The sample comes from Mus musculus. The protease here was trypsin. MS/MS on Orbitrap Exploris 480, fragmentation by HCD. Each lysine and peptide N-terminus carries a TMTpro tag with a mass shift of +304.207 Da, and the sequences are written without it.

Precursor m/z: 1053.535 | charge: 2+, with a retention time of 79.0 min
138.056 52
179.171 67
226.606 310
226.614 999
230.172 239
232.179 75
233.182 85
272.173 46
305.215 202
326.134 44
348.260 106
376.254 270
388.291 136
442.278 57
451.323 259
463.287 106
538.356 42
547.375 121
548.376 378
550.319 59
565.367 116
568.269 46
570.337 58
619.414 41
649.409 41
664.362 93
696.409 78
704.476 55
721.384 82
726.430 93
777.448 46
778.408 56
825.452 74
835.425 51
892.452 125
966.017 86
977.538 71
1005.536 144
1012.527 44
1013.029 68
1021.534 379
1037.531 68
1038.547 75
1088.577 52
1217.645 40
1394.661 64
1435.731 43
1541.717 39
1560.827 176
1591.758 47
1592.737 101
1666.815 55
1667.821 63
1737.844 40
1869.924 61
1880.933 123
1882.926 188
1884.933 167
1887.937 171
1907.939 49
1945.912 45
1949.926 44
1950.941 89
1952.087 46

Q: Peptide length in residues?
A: Peptide length = 16 residues.

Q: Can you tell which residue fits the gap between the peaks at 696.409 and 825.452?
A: Gap of 129.043 observed, consistent with residue mass 129.043 for glutamate (E).

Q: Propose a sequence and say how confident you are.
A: ASSGGGGGGLM(ox)EEMNK - 98%

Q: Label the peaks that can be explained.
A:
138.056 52 ?
179.171 67 ?
226.606 310 ?
226.614 999 ?
230.172 239 ?
232.179 75 ?
233.182 85 ?
272.173 46 ?
305.215 202 tag ion
326.134 44 ?
348.260 106 a1
376.254 270 b1
388.291 136 ?
442.278 57 ?
451.323 259 y1
463.287 106 b2
538.356 42 ?
547.375 121 ?
548.376 378 ?
550.319 59 b3
565.367 116 y2
568.269 46 ?
570.337 58 ?
619.414 41 ?
649.409 41 ?
664.362 93 b5
696.409 78 y3
704.476 55 ?
721.384 82 b6
726.430 93 ?
777.448 46 ?
778.408 56 b7
825.452 74 y4
835.425 51 b8
892.452 125 b9
966.017 86 ?
977.538 71 a10
1005.536 144 b10
1012.527 44 ?
1013.029 68 ?
1021.534 379 parent-CH4SO++
1037.531 68 y6-CH4SO
1038.547 75 ?
1088.577 52 b11-CH4SO
1217.645 40 ?
1394.661 64 ?
1435.731 43 y12-CH4SO
1541.717 39 ?
1560.827 176 ?
1591.758 47 ?
1592.737 101 ?
1666.815 55 y15-CH4SO
1667.821 63 y15-CH4SO 13C
1737.844 40 ?
1869.924 61 ?
1880.933 123 ?
1882.926 188 ?
1884.933 167 ?
1887.937 171 ?
1907.939 49 ?
1945.912 45 ?
1949.926 44 ?
1950.941 89 ?
1952.087 46 ?

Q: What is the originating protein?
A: Ena/VASP-like protein (Evl, P70429), residues 256 to 271.

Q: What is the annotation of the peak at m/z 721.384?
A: m/z 721.384 is identified as b6, representing the first 6 residues (ASSGGG), charge 1+.

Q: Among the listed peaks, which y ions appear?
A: y1, y2, y3 and y4.